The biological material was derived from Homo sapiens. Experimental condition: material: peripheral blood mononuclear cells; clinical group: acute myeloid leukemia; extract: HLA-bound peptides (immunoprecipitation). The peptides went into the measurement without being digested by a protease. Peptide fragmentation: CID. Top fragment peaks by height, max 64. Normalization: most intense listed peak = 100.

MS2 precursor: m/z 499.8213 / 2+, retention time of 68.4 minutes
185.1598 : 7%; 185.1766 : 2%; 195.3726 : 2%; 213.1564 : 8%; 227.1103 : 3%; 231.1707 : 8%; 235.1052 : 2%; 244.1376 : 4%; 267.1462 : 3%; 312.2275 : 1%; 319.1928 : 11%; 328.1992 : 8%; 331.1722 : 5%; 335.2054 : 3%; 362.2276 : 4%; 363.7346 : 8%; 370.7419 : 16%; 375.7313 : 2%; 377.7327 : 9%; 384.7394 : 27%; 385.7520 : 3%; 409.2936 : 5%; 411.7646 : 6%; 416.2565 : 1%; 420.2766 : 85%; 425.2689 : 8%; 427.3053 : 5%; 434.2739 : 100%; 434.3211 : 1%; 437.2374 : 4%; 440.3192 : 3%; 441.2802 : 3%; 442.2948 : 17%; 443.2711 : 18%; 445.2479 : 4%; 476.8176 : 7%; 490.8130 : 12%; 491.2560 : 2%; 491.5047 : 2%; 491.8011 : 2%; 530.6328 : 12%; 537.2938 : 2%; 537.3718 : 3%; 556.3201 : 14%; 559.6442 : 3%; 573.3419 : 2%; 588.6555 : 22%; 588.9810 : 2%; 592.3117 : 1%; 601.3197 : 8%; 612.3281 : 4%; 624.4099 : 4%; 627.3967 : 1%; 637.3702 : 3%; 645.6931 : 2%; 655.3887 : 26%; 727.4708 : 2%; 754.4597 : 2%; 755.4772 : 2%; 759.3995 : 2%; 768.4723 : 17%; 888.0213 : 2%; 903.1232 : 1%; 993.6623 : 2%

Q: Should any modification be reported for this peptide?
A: No, there is none to report.

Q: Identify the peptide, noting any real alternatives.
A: SRSPKVLVL - 99%

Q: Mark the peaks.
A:
ion	m/z
y(2)	231.1707
b(2)	244.1376
internal VLV	312.2275
b(6)-H2O 2+	319.1928
b(6) 2+	328.1992
b(3)	331.1722
b(7)-H2O 2+	375.7313
b(7) 2+	384.7394
b(8)-H2O 2+	425.2689
b(8) 2+	434.2739
precursor-H2O 2+	490.8130
internal PKVLV	537.3718
b(5)	556.3201
a(6)	627.3967
b(6)	655.3887
b(7)	768.4723

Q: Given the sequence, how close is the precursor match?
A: Taking 499.8215 as the calculated m/z, the error equals -0.4 ppm.

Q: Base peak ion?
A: Ion: b(8) 2+. m/z: 434.2739. Corresponds to the first 8 residues (SRSPKVLV), charge 2+.

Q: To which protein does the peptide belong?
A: ATP-dependent RNA helicase DDX50 (DDX50, Q9BQ39), residues 209 to 217.

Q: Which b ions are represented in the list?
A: b2, b3, b5, b6, b7 and b8.